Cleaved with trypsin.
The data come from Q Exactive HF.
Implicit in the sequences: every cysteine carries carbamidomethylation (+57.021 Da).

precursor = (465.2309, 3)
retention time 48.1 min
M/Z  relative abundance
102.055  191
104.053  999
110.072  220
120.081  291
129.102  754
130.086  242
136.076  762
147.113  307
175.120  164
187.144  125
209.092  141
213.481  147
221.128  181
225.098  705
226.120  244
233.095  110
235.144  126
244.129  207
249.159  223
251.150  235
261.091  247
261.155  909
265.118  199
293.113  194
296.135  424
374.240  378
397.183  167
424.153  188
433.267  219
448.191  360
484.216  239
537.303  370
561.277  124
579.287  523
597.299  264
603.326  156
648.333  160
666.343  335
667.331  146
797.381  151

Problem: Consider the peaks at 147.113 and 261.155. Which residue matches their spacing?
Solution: The residue mass of asparagine (N) is 114.043, which matches the gap of 114.042.

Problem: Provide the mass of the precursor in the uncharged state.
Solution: A neutral mass of 1392.671 Da follows from (m/z − 1.00728) × 3.

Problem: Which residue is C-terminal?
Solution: Lysine, K.

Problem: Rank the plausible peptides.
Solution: SHATSLMEYINK
Conf.: 99%

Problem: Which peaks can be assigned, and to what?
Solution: 102.055 = imm. E, 104.053 = imm. M, 110.072 = imm. H, 129.102 = y1-18, 130.086 = y1-17, 136.076 = imm. Y, 147.113 = y1, 225.098 = b2, 233.095 = int(ME-28), 244.129 = y2-17, 261.091 = int(ME), 261.155 = y2, 265.118 = int(EY-28), 293.113 = int(EY), 296.135 = b3, 374.240 = y3, 397.183 = b4, 424.153 = int(MEY), 484.216 = b5, 537.303 = y4, 579.287 = b6-18, 597.299 = b6, 648.333 = y5-18, 666.343 = y5, 797.381 = y6

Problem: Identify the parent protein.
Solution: Ferritin (DPMN_167929, A0A9D4IZ26), residues 74 to 85.